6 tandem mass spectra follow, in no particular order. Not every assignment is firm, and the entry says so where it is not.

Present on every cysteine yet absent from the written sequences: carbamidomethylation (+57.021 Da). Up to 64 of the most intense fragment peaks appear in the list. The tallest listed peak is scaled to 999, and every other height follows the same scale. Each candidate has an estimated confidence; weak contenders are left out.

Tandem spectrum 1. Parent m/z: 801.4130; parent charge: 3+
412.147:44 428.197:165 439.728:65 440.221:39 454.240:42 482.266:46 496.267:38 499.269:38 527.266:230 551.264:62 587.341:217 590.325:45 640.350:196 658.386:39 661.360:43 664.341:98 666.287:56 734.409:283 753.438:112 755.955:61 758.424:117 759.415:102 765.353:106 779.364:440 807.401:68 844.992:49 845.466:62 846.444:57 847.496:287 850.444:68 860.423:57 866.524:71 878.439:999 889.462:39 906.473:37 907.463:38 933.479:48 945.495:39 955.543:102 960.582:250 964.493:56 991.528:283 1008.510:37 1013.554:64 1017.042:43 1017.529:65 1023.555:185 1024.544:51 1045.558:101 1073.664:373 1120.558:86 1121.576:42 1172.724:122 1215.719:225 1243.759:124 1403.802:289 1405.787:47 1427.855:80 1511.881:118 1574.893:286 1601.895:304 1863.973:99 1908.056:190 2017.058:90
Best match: unassigned
Measured neutral mass: 2401.217 Da

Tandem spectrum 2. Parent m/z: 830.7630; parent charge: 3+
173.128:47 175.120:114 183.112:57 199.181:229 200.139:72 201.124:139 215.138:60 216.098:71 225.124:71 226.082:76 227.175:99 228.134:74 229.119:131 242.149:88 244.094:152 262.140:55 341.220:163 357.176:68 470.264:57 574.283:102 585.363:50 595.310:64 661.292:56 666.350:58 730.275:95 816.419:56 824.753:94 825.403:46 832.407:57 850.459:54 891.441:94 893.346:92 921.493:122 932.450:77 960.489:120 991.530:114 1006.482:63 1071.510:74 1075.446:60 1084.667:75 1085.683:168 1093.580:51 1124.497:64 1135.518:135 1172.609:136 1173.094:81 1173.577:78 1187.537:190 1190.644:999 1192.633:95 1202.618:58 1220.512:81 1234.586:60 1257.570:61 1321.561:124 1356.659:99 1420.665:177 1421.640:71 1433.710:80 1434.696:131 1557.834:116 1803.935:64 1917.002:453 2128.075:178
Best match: RGQTFQIELELSRPFNPNTDK (confidence 0.75); or something else (confidence 0.25)
Measured neutral mass: 2489.267 Da
Fragment assignments:
  262.140 y2
  574.283 y5
  932.450 y8
  960.489 b8
  1202.618 b10
  1917.002 b16
  2128.075 b18
  824.753 precursor-H2O 3+

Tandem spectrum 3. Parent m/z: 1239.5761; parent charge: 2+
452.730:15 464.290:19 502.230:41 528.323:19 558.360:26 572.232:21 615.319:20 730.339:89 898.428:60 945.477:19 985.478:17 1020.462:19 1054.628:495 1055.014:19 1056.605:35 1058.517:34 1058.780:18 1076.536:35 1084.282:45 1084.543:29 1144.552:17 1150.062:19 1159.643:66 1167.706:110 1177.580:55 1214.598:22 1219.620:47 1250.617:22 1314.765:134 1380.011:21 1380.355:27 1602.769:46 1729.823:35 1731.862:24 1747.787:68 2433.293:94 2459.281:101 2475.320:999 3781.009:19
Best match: (+42.01)-M(+15.99)PQTNKFKCAAASSPAQSAGPDR (confidence 0.55); or something else (confidence 0.45)
Measured neutral mass: 2477.138 Da
Fragment assignments:
  730.339 y7
  898.428 y9
  985.478 y10
  1214.598 y13

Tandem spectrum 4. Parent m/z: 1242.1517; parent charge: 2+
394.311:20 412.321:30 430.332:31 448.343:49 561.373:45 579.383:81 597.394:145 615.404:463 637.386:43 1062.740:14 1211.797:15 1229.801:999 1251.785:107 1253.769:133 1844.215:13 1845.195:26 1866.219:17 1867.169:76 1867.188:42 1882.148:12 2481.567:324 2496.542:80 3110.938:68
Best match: no peptide assigned
Measured neutral mass: 2482.289 Da

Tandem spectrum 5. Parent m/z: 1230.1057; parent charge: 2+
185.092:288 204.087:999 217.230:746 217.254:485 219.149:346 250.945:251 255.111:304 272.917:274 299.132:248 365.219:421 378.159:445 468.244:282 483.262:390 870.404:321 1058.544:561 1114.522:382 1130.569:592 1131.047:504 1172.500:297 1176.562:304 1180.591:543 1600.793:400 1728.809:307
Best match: unknown
Measured neutral mass: 2458.197 Da

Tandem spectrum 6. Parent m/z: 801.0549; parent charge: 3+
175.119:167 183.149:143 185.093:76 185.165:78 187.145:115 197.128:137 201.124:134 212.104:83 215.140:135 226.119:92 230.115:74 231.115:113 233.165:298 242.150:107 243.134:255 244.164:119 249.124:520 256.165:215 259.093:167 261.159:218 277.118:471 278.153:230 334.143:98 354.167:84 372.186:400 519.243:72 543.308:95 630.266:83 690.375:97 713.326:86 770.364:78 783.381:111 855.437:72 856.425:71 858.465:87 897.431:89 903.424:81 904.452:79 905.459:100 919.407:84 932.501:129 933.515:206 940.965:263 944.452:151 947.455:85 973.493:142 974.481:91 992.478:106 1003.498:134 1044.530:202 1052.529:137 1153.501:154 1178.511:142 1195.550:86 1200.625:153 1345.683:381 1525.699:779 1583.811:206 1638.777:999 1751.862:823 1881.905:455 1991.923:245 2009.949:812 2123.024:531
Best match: not identified
Measured neutral mass: 2400.143 Da

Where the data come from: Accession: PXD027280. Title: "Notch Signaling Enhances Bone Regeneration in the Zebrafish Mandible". The sample under study is from Danio rerio. Digestion enzyme: trypsin. Note that the instrument was Q Exactive HF. The peak lists were processed by MaxQuant, which moves fragments of known charge to their 1+ m/z.